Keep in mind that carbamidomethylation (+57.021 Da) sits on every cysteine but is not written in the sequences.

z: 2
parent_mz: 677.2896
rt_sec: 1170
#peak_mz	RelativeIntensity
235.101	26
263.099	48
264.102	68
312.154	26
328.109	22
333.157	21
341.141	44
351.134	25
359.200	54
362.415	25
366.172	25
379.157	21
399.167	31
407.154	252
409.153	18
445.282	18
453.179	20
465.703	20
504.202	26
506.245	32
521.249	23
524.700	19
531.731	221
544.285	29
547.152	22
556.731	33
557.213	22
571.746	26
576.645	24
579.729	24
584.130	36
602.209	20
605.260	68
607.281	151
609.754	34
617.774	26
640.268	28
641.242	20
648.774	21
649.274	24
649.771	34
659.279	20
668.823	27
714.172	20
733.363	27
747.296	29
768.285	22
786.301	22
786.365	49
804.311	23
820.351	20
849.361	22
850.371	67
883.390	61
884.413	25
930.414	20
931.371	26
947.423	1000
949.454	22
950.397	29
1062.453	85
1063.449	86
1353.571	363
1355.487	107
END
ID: GSFDPDQTM[+15.9949]SPR
Estimated confidence: 99%
Modifications: oxidation on M9
Elemental formula: C55H84N16O22S
Monoisotopic mass: 1352.5667 Da
Precursor mass error: -1.5 ppm
Intensity explained: 67%
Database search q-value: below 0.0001
Source protein: 3-oxoacyl-[acyl-carrier-protein] synthase 2 (CCNA_01750, A0A0H3CA77)
Protein positions: 67-78
Peptide ends: one end was not made by the enzyme
Peak identities: y8 = 947.423; precursor = 1353.571; b4 = 407.154; y9 2+ = 531.731; y5 = 607.281; y9 M+1 = 1063.449; y9 = 1062.453; y10 2+ = 605.260; y7 = 850.371; y3 = 359.200; y11 2+ M+2 = 649.771; y4 = 506.245; b7 = 747.296; y11-NH3 2+ = 640.268; b5 = 504.202; b9-CH4SO = 931.371; y11 2+ M+1 = 649.274; a4 = 379.157; y11 2+ = 648.774; y8-NH3 2+ = 465.703; y8-NH3 = 930.414

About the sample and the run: Taxonomy: Caulobacter vibrioides NA1000. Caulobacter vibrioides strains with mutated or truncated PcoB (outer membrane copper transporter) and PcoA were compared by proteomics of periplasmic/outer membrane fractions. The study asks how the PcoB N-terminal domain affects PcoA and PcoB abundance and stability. The sample: strain: NA1000; medium: PYE. The proteins underwent trypsin digestion. The peptides were measured on timsTOF Pro.